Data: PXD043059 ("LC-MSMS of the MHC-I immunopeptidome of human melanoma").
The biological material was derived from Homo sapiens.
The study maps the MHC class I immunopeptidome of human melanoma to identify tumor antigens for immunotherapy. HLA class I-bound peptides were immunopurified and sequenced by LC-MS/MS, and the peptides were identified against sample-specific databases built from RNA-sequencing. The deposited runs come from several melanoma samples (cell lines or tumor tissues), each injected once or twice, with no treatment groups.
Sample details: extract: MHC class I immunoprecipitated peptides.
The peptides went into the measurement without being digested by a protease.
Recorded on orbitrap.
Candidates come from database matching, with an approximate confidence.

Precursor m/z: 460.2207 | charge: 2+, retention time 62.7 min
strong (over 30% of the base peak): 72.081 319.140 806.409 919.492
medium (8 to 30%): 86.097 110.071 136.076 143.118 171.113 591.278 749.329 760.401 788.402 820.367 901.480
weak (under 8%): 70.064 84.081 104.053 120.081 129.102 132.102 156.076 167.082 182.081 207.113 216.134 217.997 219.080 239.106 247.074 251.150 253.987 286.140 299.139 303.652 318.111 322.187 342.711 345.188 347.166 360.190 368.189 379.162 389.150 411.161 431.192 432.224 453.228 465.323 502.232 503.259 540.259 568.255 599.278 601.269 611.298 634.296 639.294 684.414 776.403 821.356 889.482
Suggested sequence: VADMALHY (0.99)
Mods: none; Elemental formula: C41H62N10O12S; Calculated mass: 918.4269 Da; Precursor mass error: -0.1 ppm; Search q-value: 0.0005; Observed mass: 918.427 Da; Residues whose order the peaks leave open: none
Peaks accounted for:
72.081,immonium V
86.097,immonium L/I
104.053,immonium M
110.071,immonium H
136.076,immonium Y
143.118,a2
171.113,b2
182.081,y1
219.080,internal DM-CO
247.074,internal DM
251.150,internal LH
286.140,b3
318.111,internal ADM
319.140,y2
322.187,internal ALH
389.150,internal ADMA
431.192,internal DMAL
432.224,y3
453.228,internal MALH
503.259,y4
634.296,y5
749.329,y6
820.367,y7